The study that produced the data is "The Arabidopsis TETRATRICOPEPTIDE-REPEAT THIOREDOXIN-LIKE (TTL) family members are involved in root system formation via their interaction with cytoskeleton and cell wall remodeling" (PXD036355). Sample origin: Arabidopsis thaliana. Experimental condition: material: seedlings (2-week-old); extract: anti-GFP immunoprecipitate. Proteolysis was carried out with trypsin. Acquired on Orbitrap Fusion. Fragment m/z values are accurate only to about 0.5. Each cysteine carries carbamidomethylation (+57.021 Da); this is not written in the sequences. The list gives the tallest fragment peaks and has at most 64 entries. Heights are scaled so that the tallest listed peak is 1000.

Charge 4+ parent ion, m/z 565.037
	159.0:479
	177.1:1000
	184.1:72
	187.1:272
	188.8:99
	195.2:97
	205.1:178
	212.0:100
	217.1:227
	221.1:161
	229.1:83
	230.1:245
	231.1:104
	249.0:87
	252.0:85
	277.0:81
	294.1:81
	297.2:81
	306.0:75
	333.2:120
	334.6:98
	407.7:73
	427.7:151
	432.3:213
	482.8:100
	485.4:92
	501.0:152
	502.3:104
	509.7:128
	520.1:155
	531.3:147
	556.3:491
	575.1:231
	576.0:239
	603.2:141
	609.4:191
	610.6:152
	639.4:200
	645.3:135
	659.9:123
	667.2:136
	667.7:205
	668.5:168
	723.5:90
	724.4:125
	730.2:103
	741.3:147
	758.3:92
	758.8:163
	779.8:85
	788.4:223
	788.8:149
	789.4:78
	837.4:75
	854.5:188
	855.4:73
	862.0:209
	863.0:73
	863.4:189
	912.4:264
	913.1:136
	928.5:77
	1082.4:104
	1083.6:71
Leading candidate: GFTQTFEINHLN(+0.98)GEHVVSVK
Reliability: 85%
Not ruled out: GFTQTFEIN(+0.98)HLNGEHVVSVK - 10%
The peaks do not settle the modification site.
Mods: deamidation on N12
Elemental formula: C101H153N27O32
Explained intensity: 35%
Bonds covered: 13 of 19
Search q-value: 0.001
Observed mass: 2256.119 Da
Order not shown by the fragments: G1-F2, E7-I8, N9-H10, G13-E14, S18-K20
Fragment annotation under the best match:
* 177.1 = a(2)
* 187.1 = b(2)-H2O
* 205.1 = b(2)
* 306.0 = b(3)
* 333.2 = y(3)
* 432.3 = y(4)
* 485.4 = y(9)^2
* 531.3 = y(5)
* 667.7 = y(12)^2
* 668.5 = y(6)
* 788.4 = y(14)^2
* 837.4 = y(8)-NH3
* 854.5 = y(8)
* 855.4 = y(8) 13C
* 862.0 = y(15)^2
* 912.4 = y(16)^2
* 1082.4 = y(10)